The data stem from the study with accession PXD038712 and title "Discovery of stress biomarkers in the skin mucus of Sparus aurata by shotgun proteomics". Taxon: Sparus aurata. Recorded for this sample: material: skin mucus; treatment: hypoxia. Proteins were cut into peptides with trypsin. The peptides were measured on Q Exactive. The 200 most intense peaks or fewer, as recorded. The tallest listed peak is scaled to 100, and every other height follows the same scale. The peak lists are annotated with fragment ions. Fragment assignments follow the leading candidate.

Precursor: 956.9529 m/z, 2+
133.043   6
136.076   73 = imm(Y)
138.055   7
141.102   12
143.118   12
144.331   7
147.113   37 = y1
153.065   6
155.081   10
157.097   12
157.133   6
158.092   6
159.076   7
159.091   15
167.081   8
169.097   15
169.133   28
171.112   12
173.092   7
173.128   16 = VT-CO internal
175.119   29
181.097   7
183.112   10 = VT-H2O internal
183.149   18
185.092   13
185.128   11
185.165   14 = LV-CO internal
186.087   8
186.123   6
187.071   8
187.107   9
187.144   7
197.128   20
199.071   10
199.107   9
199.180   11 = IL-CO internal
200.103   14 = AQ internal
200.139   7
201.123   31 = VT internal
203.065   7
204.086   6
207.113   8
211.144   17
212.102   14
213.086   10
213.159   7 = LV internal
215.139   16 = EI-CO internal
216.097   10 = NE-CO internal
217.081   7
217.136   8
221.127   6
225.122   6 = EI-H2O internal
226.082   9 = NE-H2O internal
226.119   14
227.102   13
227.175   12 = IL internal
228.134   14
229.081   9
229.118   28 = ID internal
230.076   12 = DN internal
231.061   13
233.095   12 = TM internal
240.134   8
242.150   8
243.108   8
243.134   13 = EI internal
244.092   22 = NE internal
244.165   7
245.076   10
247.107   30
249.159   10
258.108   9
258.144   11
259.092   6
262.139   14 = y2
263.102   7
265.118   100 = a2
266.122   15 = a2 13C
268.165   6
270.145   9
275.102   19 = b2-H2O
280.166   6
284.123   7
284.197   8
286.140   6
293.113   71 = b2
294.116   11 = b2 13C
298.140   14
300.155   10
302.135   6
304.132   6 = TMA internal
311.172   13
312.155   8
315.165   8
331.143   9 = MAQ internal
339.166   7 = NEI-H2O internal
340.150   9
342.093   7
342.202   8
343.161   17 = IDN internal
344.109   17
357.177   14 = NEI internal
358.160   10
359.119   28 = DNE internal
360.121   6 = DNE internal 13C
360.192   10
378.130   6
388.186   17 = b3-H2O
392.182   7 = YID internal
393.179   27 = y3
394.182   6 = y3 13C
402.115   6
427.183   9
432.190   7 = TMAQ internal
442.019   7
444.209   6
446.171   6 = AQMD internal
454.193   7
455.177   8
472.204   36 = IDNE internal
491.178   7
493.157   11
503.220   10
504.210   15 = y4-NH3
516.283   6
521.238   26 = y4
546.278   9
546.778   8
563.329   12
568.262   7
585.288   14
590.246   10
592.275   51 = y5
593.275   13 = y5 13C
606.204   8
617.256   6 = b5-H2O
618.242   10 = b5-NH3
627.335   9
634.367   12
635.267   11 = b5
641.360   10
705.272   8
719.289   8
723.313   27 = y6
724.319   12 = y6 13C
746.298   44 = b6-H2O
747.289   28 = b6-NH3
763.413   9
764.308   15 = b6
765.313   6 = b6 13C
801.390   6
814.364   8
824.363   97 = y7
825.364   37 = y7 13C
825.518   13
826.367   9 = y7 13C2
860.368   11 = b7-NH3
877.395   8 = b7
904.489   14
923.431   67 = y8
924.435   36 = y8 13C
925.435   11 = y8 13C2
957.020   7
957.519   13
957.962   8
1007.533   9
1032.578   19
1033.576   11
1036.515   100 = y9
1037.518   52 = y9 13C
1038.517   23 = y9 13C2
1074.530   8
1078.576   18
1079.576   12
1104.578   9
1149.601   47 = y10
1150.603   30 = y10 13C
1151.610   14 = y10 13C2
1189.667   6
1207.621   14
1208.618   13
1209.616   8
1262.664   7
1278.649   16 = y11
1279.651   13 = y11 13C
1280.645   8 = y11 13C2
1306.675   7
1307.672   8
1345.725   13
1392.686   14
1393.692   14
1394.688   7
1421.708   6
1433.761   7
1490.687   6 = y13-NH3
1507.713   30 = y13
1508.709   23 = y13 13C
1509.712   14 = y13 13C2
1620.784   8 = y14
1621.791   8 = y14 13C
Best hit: EYIDNEILVTMAQMDK
Conf.: near certain
Mods: none | Formula: C82H133N19O29S2 | Monoisotopic mass: 1911.8958 Da | Matched intensity: 58% | Stretches of unproven order: E1-Y2, D4-N5